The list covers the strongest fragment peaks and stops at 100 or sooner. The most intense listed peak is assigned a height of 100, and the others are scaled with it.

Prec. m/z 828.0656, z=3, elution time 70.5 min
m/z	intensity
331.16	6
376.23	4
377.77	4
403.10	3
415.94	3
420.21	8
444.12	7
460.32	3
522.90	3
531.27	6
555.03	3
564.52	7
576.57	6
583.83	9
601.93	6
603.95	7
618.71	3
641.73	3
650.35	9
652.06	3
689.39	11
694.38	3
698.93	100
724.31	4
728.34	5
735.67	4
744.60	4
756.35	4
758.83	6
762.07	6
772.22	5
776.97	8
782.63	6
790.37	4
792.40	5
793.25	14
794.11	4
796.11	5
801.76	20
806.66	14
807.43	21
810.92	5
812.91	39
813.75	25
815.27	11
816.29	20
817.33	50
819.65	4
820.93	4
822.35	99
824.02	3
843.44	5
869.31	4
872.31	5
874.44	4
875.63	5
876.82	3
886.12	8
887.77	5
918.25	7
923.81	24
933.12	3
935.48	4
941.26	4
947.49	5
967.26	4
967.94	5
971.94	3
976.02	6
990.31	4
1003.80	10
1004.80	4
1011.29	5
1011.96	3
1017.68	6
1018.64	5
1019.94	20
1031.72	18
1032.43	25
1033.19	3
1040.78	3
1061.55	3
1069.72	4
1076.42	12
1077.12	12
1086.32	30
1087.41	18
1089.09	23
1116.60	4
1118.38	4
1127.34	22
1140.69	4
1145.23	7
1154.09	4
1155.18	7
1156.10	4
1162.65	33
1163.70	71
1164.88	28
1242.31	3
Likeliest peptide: [+229.1629]-TISASTQVQGGDFNLYENMR + a sodium ion in place of a proton (+21.982 Da) (site open) 90%
Protein: Dihydropyrimidinase-related protein 5 (Dpysl5, Q9EQF6) | Location: 412-431 | Protein's organism: Mus musculus | Neutral mass: 2481.175 Da
Fragment ions:
b12^2+ 698.93
precursor-18^3+ 822.35
y8 1086.32
b17^2+ 1032.43
b18^2+ 1089.09
y6-18 807.43
y18^2+ 1019.94
y8 M+1 1087.41
y19^2+ 1076.42
b5 689.39
y3 420.21
b15^2+ 886.12
b8 1017.68
b1 331.16
b8 M+1 1018.64
b6 790.37

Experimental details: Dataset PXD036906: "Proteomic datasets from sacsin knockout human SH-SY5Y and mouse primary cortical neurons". Sample source (organism): Mus musculus. The protease used was trypsin. The spectra were recorded with CID fragmentation. MS2 resolution: low (0.5 m/z tolerance).